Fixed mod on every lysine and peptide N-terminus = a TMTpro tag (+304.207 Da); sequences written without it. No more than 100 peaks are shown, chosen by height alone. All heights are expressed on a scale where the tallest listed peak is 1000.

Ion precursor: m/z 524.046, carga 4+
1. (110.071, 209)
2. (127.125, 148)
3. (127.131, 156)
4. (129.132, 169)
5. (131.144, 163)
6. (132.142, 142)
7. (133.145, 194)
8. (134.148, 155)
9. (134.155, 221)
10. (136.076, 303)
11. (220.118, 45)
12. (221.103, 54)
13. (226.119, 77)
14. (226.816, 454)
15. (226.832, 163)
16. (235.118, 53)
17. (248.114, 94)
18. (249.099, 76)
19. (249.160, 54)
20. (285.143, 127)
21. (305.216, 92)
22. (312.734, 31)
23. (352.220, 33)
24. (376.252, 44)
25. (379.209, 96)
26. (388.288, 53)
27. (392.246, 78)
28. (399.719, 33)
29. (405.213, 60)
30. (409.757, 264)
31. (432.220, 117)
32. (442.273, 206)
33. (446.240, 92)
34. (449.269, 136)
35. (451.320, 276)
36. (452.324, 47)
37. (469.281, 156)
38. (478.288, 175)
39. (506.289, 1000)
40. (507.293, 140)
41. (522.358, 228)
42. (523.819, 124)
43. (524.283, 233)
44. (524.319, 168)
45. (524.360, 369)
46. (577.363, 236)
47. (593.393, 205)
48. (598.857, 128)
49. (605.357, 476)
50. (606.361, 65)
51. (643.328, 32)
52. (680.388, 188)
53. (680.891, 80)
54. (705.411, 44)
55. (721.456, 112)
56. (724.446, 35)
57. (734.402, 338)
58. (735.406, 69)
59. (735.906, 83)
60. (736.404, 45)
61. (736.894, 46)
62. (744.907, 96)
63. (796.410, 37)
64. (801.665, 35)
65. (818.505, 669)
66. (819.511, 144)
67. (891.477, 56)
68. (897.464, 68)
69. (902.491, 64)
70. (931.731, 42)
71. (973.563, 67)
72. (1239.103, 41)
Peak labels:
110.07 imm(H)
127.13 reporter ion
127.13 reporter ion
129.13 reporter ion
131.14 reporter ion
132.14 reporter ion
133.15 reporter ion
134.15 reporter ion
134.16 reporter ion
136.08 imm(Y)
226.12 internal PQ
235.12 internal HP
305.22 tag ion
379.21 internal IQH
392.25 b1
405.21 internal YIQ
409.76 y5^2+
449.27 b2
451.32 y1
452.32 y1 iso1
478.29 y6^2+
506.29 b3
507.29 b3 iso1
522.36 y2
577.36 a4
593.39 y3
598.86 y8^2+
605.36 b4
606.36 b4 iso1
680.39 y9^2+
680.89 y9^2+ iso1
721.46 y4
734.40 b5
735.41 b5 iso1
735.91 y10-H2O^2+
736.40 y10-H2O^2+ iso1
744.91 y10^2+
818.51 y5
819.51 y5 iso1
897.46 b6
Shortlist:
* SGGVEYIQHPQAAK (99%)
Elemental formula: C81[13C]14H151N21[15N]4O27 | Matched intensity: 70% | Source protein: Outer membrane protein beta-barrel domain-containing protein (Bd0486, Q6MQI0) | Protein positions: 122-135 | Taxon: Bdellovibrio bacteriovorus | Measured neutral mass: 2092.155 Da | Order not shown by the fragments: I7-Q8

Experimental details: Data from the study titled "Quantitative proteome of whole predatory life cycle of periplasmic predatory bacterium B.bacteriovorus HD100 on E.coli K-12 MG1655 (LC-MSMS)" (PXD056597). Species: Bdellovibrio bacteriovorus HD100. Sample details: strain: HD100 and K-12 MG1655; material: cell pellet; genotype: wild type; medium: Ca/HEPES buffer. Cleaved with trypsin. The data come from Orbitrap Fusion Lumos.